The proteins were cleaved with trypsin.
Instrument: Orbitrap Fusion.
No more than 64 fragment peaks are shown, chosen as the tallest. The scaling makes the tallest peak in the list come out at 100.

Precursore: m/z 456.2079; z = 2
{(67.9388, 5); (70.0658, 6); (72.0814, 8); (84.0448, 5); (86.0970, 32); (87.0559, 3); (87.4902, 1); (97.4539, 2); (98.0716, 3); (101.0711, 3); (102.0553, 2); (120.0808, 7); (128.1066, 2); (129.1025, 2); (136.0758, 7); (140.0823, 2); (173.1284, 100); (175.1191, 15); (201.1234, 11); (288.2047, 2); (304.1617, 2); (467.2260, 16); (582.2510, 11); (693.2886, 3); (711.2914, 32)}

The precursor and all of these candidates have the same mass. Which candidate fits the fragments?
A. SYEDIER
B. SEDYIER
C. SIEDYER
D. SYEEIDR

SIEDYER, labeled C. Count the b and y ions that match: 2 for A, 2 for B, 6 for C and 1 for D.

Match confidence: 99%
Ions assigned:
84.0448	imm(E-H2O)
86.0970	imm(L/I)
102.0553	imm(E)
136.0758	imm(Y)
173.1284	a(2)
175.1191	y(1)
201.1234	b(2)
304.1617	y(2)
467.2260	y(3)
582.2510	y(4)
693.2886	y(5)-H2O
711.2914	y(5)